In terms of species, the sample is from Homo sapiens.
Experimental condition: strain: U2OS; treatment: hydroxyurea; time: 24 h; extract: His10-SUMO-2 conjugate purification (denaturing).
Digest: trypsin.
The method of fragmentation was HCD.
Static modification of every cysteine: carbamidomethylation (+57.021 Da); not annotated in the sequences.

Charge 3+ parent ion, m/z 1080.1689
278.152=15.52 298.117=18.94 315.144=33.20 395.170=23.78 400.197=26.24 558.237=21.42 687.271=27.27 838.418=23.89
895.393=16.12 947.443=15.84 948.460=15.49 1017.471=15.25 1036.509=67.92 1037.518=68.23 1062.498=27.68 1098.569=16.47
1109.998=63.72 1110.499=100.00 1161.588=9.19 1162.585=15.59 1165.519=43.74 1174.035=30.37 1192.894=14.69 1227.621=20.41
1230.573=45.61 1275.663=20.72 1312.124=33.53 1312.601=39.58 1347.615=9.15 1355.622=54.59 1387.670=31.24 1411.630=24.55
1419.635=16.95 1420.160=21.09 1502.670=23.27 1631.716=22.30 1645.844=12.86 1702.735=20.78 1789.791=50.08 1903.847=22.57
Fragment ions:
278.152: y2
838.418: y6
1098.569: y8
1227.621: y9
1387.670: y10
1502.670: y11
1631.716: y12
1702.735: y13
1789.791: y14
895.393: y14^2
1017.471: y16^2
1109.998: y18^2
1174.035: y19^2
1230.573: y20^2
1312.124: y21^2
1355.622: y22^2
1419.635: y23^2
400.197: b3
1165.519: y19-NH3^2
315.144: internal WQ
1110.499: y18^2+i
Candidate sequences:
  VNWQSYLQGQMISAEDCEFIQRFEMK selected as M+1	90%
Monoisotopic mass: 3236.4729 Da
Intensity explained: 60%
Cleavages seen: 16 of 25
Protein: V-type proton ATPase subunit H (ATP6V1H, Q9UI12)
Protein's organism: Homo sapiens
Neutral mass: 3237.485 Da (M+1 peak)